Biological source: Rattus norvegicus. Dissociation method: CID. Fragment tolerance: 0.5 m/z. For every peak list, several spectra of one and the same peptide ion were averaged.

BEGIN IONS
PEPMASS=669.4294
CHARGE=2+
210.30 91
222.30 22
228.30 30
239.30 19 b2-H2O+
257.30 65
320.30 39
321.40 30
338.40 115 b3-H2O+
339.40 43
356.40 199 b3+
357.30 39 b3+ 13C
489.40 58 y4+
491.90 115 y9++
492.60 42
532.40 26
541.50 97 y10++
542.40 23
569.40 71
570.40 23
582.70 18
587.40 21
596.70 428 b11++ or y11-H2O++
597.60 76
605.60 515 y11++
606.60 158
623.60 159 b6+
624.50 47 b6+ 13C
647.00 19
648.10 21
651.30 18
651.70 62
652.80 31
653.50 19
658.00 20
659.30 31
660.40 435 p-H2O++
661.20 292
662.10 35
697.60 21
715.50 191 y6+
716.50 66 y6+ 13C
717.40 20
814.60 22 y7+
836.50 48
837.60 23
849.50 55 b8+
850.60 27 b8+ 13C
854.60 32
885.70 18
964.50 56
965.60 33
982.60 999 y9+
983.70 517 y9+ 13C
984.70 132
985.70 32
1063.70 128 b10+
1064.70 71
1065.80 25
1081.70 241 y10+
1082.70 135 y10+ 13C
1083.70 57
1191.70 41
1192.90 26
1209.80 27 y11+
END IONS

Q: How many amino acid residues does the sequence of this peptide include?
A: It has 12 residues.

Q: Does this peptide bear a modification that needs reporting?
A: No, none to report.

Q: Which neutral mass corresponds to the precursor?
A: 1336.844 Da, the result of (m/z minus 1.00728) times 2.

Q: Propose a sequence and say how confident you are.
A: KKVPAVPETLKK (99%)

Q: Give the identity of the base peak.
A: m/z 982.60 corresponds to y9+, i.e. the last 9 residues (PAVPETLKK), charge 1+.

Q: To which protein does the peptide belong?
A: Large ribosomal subunit protein uL30 (Rpl7, P05426), residues 21 to 32.

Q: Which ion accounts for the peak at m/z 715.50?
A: m/z 715.50 is labelled y6+, which refers to the last 6 residues (PETLKK), charge 1+.

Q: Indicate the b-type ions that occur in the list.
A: b3, b6, b8 and b10.